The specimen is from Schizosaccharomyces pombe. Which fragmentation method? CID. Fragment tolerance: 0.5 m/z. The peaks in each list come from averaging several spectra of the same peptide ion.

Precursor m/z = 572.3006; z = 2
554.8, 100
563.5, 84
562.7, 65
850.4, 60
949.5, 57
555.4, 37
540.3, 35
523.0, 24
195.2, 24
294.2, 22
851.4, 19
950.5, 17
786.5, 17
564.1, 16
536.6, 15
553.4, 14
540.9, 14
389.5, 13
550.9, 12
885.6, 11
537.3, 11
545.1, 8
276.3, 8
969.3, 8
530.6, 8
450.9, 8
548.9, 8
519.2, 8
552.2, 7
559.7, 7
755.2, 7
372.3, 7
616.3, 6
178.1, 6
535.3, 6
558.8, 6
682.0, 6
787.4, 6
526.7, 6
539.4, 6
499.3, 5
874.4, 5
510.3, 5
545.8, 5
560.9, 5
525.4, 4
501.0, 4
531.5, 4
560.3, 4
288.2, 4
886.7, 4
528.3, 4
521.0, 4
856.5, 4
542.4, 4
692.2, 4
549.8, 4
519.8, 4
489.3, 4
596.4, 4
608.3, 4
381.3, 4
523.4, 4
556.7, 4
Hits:
1) GHVSM[Oxidation]NLTLR (almost certain)
Modifications: oxidation on M5
Formula: C47H82N16O15S
Calculated monoisotopic mass: 1142.5866 Da
Share of listed intensity explained: 39%
Bonds covered: 7 of 9
Species: Schizosaccharomyces pombe
Order taken from the database: G1-H2, N6-L7
Annotation:
195.2 → b(2)
276.3 → b(3)-H2O
288.2 → y(2)
294.2 → b(3)
372.3 → y(3)-NH3
381.3 → b(4)
389.5 → y(3)
510.3 → b(5)-H2O
528.3 → b(5)
563.5 → parent-H2O^2
616.3 → y(5)
850.4 → y(7)
851.4 → y(7) M+1
856.5 → b(8)
949.5 → y(8)
950.5 → y(8) M+1
969.3 → b(9)